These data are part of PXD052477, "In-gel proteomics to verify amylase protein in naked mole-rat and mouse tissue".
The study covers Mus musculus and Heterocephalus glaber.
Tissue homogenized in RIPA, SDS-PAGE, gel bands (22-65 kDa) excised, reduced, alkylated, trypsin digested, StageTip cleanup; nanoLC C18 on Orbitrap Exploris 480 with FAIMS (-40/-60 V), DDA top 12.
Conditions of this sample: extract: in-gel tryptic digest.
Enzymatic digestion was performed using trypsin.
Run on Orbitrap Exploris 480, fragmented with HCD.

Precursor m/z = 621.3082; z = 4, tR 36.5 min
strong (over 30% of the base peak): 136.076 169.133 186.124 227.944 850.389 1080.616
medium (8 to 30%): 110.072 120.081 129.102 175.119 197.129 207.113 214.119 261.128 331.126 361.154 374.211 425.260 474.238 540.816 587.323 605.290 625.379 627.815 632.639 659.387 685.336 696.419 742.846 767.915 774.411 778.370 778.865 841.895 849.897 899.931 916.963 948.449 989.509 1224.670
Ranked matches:
1. NVM(ox)LLPVGSADDGAHSQN(deam)EKLNR (confidence 90%)
2. NVM(ox)LLPVGSADDGAHSQNEKLN(deam)R (confidence 5%)
The doubt is over which residue is modified.
Modifications: oxidation on M3 and deamidation on N18
Calculated mass: 2481.1918 Da
Precursor error: +4.8 ppm
Share of listed intensity explained: 58%
Bond coverage: 14 of 22
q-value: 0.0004
Precursor neutral mass: 2481.204 Da
Order not fixed by the main ion series: N1-V2, G8-S9, G13-H15, S16-Q17, E19-N22
Fragment matches, assuming the first: {"110.072": "Imm-H", "169.133": "int. PV-CO", "175.119": "y1", "186.124": "a2", "197.129": "int. PV", "214.119": "b2", "261.128": "int. M(ox)L", "331.126": "int. SQN(deam)", "361.154": "b3", "374.211": "int. M(ox)LL", "474.238": "b4", "587.323": "b5", "627.815": "y11²⁺", "632.639": "y18³⁺", "659.387": "y5", "685.336": "y12²⁺", "742.846": "y13²⁺", "774.411": "y6", "778.370": "y14²⁺", "778.865": "y14²⁺+i", "850.389": "y16²⁺", "899.931": "y17²⁺", "948.449": "y18²⁺", "989.509": "y8"}